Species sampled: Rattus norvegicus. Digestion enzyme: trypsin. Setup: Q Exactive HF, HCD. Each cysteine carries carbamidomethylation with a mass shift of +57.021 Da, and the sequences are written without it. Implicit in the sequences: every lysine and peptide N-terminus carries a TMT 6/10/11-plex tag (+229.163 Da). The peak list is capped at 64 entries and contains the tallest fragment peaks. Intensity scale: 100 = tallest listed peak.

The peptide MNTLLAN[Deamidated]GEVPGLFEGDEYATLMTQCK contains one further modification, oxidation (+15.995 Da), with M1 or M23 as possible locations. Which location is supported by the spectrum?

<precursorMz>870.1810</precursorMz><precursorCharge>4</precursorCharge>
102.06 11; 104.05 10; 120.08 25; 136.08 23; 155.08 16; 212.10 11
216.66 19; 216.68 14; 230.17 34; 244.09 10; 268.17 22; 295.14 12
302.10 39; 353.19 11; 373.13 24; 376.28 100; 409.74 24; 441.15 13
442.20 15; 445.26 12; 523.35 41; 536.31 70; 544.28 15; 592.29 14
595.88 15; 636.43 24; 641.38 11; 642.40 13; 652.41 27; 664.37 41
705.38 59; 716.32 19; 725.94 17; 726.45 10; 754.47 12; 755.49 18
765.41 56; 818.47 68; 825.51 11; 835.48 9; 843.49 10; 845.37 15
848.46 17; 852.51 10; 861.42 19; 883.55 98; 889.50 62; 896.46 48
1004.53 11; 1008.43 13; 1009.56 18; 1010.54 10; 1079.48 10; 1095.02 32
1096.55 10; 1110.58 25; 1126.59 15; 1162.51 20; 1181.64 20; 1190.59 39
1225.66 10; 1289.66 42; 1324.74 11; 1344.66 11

A fit to b4 at 705.38, b5 at 818.47 and b6 at 889.50 is obtained with M1 and not with M23. site: M1 | peptide: M[Oxidation]NTLLAN[Deamidated]GEVPGLFEGDEYATLMTQCK.

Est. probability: 98%
Peak annotations: y1 376.28; y2 536.31; b5 818.47; b6 889.50; b4 705.38; y4 765.41; y5 896.46; b10 1289.66; y3 664.37; b9 1190.59; internal N[Deamidated]GE 302.10; whole tag 230.17; y17^2 1095.02; y7 1110.58; imm(F) 120.08; internal AN[Deamidated]GE 373.13; imm(Y) 136.08; internal PGL 268.17; y8 1181.64; internal PG 155.08; b9-CH4SO 1126.59; internal PGLFE 544.28; b3 592.29; b5-CH4SO 754.47; b7 1004.53; imm(E) 102.06; b4-CH4SO 641.38; imm(M) 104.05; internal AN[Deamidated]G 244.09; b10-CH4SO 1225.66